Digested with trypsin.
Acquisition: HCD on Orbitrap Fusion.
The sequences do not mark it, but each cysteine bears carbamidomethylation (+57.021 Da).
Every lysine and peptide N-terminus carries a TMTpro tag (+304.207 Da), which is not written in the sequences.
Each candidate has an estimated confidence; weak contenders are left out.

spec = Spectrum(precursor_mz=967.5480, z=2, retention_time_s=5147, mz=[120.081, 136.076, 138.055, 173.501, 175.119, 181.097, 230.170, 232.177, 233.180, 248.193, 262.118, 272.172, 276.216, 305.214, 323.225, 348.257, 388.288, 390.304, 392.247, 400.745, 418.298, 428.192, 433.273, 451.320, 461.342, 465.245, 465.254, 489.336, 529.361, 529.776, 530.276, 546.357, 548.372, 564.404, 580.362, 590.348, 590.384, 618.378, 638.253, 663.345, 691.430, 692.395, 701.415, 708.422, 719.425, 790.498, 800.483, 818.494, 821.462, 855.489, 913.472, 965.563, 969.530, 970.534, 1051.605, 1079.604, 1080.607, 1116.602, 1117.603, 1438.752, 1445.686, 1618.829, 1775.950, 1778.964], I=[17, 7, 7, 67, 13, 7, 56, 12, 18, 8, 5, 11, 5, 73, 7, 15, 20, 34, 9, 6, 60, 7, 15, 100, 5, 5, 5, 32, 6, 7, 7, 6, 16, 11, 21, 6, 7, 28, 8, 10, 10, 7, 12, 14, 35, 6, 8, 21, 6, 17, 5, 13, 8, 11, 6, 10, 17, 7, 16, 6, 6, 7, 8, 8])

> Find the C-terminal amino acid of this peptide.
Residue: lysine (K).

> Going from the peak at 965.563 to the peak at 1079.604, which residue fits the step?
The spacing comes out at 114.041. That corresponds to asparagine (N), residue mass 114.043.

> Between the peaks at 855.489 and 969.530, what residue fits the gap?
Difference 114.041, in line with asparagine (N) (residue mass 114.043).

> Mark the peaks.
451.320 = y1 +K, 580.362 = y2 +E, 708.422 = y3 +Q, 855.489 = y4 +F, 969.530 = y5 +N, 1116.602 = y6 +F, 418.298 = b1 +L, 489.336 = b2 +A, 618.378 = b3 +E, 719.425 = b4 +T, 818.494 = b5 +V, 965.563 = b6 +F, 1079.604 = b7 +N, 701.415 = b4-H2O, 800.483 = b5-H2O, 390.304 = a1, 461.342 = a2, 590.384 = a3, 691.430 = a4, 790.498 = a5, 1051.605 = a7, 262.118 = int. FN, 120.081 = imm F, 305.214 = cleaved tag

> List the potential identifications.
1. LAETVFNFQEK (confidence 99%)

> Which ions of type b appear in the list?
b1, b2, b3, b4, b5, b6 and b7.

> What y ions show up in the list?
y1, y2, y3, y4, y5 and y6.

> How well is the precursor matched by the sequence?
The mass error is +0.4 ppm, as the calculated m/z is 967.5476.

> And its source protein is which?
Cytoplasmic dynein 1 heavy chain 1 (Dync1h1, P38650), residues 834 to 844; number of other genes with the same peptide: 1.